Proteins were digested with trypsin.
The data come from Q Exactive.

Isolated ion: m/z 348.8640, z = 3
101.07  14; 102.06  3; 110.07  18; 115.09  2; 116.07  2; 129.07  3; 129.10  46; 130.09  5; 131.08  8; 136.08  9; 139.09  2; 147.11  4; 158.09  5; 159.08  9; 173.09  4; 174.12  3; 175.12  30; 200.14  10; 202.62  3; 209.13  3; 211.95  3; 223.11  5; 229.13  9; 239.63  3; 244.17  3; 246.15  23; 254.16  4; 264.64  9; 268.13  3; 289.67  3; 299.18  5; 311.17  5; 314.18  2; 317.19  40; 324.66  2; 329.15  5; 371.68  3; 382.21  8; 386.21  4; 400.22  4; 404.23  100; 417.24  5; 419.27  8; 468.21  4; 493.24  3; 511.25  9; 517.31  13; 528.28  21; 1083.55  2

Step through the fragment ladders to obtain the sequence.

Neutral mass 1043.570 Da (precursor m/z 348.8640, 3+).

Starting from water plus a proton (19.018), the y series reads from the C-terminus:
y1 175.12: +156.10 = R
y2 246.15: +71.03 = A
y3 317.19: +71.04 = A
y4 404.23: +87.04 = S
y5 517.31: +113.08 = L/I
The gap from the last y ion to the whole peptide (MH+) is 527.27, which corresponds to a gap that this step does not resolve

Here is the b series, read from the N-terminus and starting from a proton (1.007):
b2 200.14: +199.13 = a gap consistent with A + K
b4 400.22: +200.08 = a gap consistent with A + E, or C + P
b5 528.28: +128.06 = Q

These steps get as far as [199.13][200.08]QLSAAR, leaving the gaps open. L = Leu or Ile.

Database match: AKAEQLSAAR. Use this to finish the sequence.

199.13 = AK (calculated 199.132)
200.08 = AE (calculated 200.080)
Calculated mass 1043.572 Da; observed 1043.570 Da.

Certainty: 98%
Labelled peaks: 175.12: y1; 246.15: y2; 317.19: y3; 404.23: y4; 202.62: y4²⁺; 517.31: y5; 200.14: b2; 400.22: b4; 528.28: b5; 264.64: b5²⁺; 158.09: y1-NH3; 229.13: y2-NH3; 386.21: y4-H2O; 314.18: y6-H2O²⁺; 382.21: b4-H2O; 511.25: b5-NH3; 131.08: int. SA-CO; 159.08: int. SA; 329.15: int. AEQ; 101.07: Q immonium; 102.06: E immonium